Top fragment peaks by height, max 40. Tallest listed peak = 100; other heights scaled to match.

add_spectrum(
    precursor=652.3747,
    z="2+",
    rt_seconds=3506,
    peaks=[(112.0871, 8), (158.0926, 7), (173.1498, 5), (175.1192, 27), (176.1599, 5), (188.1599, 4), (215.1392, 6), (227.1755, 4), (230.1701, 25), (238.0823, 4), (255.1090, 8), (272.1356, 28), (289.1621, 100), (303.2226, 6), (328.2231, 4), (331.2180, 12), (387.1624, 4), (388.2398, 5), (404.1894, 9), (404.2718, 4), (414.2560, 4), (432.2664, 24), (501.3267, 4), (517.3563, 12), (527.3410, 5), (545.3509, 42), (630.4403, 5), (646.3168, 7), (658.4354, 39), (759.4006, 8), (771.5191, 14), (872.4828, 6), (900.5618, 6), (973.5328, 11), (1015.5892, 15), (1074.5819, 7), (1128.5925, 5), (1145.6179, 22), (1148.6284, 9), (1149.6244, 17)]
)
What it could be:
1) [+229.1629]-TTIILEDNR [very strong, 99%]
Modified residues: a TMT 6/10/11-plex tag on the N-terminus
Formula: C53[13C]4H99N14[15N]O19
Theoretical neutral mass: 1302.7346 Da
Explained intensity: 83%
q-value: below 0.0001
From protein: Mitochondrial import inner membrane translocase subunit Tim21 (Dmel\CG7382, Q9VMR0)
Location: 201-209
Species: Drosophila melanogaster
Residues whose order the peaks leave open: none
Ion assignments:
112.0871 → immonium R-NH3
158.0926 → y1-NH3
175.1192 → y1
215.1392 → int TI
227.1755 → int II
230.1701 → whole tag
272.1356 → y2-NH3
289.1621 → y2
303.2226 → a1
328.2231 → int TII
331.2180 → b1
387.1624 → y3-NH3
404.1894 → y3
404.2718 → a2
414.2560 → b2-H2O
432.2664 → b2
517.3563 → a3
527.3410 → b3-H2O
545.3509 → b3
630.4403 → a4
646.3168 → y5
658.4354 → b4
759.4006 → y6
771.5191 → b5
872.4828 → y7
900.5618 → b6
973.5328 → y8
1015.5892 → b7

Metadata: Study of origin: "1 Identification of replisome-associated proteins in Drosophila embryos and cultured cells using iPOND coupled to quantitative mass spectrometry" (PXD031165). Sampled organism(s): Drosophila melanogaster. The sample: extract: iPOND streptavidin pull-down of EdU-labelled nascent chromatin; multiplexed conditions: EdU pulse and thymidine chase replicates. enzyme=trypsin. Peptide fragmentation: HCD.